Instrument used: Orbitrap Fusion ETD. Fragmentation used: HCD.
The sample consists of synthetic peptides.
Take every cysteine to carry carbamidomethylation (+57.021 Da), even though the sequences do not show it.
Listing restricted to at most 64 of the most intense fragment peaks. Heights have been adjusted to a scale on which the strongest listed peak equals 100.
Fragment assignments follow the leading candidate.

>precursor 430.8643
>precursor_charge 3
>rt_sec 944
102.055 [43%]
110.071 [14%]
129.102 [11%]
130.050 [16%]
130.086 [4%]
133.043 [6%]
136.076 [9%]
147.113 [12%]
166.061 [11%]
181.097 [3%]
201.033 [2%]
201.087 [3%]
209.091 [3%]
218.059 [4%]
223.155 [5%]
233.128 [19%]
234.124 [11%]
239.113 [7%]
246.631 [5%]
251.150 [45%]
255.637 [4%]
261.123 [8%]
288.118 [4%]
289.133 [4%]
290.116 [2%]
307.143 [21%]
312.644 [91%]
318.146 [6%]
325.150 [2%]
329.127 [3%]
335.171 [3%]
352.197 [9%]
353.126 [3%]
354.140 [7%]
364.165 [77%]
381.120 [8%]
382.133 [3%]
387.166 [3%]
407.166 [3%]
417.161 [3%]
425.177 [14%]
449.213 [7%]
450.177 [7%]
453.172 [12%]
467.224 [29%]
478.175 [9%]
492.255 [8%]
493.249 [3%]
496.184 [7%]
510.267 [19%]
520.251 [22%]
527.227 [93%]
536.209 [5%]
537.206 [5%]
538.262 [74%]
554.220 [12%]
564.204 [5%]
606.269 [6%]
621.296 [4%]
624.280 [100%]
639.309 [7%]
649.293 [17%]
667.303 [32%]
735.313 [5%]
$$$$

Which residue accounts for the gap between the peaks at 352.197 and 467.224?
The two peaks differ by 115.027; this matches aspartate (D), residue mass 115.027.

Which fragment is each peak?
147.113 = y1, 307.143 = y2, 364.165 = y3, 527.227 = y4, 624.280 = y5, 312.644 = y5²⁺, 251.150 = b2, 352.197 = b3, 467.224 = b4, 538.262 = b5, 667.303 = b6, 129.102 = y1-H2O, 130.086 = y1-NH3, 289.133 = y2-H2O, 290.116 = y2-NH3, 735.313 = y6-H2O, 449.213 = b4-H2O, 520.251 = b5-H2O, 649.293 = b6-H2O, 325.150 = b6-H2O²⁺, 223.155 = a2, 510.267 = a5, 639.309 = a6, 201.087 = int AE, 218.059 = int GC, 233.128 = int PY-CO, 239.113 = int HT, 261.123 = int PY, 288.118 = int TDA, 318.146 = int PYG, 354.140 = int HTD, 381.120 = int YGC, 417.161 = int TDAE, 425.177 = int HTDA, 478.175 = int PYGC, 102.055 = imm E, 110.071 = imm H, 133.043 = imm C(cam), 136.076 = imm Y

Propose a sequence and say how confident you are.
IHTDAEPYGCK (0.98)

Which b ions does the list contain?
b2, b3, b4, b5 and b6.

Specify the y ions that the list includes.
y1, y2, y3, y4 and y5.

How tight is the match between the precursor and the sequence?
Calc. m/z 430.8643, error 0.0 ppm.